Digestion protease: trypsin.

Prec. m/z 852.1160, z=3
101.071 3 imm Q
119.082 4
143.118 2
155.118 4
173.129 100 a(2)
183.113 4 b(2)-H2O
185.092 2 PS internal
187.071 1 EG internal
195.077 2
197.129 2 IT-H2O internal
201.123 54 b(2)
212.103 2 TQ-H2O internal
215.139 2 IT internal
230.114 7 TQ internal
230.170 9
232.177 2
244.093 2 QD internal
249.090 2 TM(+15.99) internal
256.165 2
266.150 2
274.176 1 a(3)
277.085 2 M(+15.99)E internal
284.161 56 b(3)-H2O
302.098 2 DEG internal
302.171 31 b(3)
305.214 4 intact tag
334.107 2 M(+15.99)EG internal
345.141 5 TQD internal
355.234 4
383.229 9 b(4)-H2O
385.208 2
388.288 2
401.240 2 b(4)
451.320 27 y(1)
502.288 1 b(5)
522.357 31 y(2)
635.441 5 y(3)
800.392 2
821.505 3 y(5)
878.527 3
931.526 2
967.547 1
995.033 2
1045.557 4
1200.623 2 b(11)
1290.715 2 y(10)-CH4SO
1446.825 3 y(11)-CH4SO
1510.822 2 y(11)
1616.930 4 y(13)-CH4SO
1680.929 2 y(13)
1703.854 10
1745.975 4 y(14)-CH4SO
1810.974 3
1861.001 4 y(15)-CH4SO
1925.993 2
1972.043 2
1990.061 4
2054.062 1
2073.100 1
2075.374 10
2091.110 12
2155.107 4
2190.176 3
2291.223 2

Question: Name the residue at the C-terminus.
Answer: Residue: lysine (K).

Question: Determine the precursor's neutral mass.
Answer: By the relation M = (m/z − 1.00728) × 3, M is 2553.326 Da.

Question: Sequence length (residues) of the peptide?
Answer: It has 21 residues.

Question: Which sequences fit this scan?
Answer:
- SITVTQDEGIRPSTTM(+15.99)EGLAK(+304.21), highly likely
- SITVTQDEGIRP(+15.99)STTMEGLAK(+304.21), less likely
The doubt is over which residue is modified.

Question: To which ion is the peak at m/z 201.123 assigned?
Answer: The ion b(2) accounts for m/z 201.123: the first 2 residues (SI), charge 1+.

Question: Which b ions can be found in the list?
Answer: b2, b3, b4, b5 and b11.

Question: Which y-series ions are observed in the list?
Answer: y1, y2, y3, y5, y11 and y13.

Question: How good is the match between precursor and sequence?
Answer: With a calculated m/z of 852.1166, the error comes to -0.7 ppm.